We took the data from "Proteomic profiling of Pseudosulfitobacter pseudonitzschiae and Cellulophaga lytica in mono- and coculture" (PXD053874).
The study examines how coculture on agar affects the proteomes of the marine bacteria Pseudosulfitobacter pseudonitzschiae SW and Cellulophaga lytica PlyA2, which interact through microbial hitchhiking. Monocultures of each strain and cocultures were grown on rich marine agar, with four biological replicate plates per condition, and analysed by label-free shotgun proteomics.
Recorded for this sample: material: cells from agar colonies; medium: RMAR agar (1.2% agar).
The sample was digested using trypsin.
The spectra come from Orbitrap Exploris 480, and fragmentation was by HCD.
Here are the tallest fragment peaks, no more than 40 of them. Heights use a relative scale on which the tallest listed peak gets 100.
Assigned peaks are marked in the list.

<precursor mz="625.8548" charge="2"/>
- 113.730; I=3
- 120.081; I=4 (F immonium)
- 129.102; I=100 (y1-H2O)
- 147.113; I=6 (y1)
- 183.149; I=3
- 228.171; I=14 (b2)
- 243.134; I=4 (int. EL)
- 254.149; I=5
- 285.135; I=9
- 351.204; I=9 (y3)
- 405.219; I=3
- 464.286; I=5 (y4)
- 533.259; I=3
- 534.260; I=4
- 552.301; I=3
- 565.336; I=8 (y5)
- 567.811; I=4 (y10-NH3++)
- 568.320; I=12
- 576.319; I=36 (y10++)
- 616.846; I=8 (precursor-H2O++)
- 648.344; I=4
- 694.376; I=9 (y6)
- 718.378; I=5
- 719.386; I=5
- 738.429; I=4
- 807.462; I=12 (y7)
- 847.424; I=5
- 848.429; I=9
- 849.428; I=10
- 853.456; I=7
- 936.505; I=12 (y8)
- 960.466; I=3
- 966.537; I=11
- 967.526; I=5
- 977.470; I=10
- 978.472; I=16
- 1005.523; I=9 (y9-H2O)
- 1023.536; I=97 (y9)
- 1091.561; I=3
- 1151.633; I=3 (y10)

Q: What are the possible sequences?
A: VKSELETLGFK
Confidence: 99%

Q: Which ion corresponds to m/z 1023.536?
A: That's y9 at m/z 1023.536, in other words the last 9 residues (SELETLGFK), charge 1+.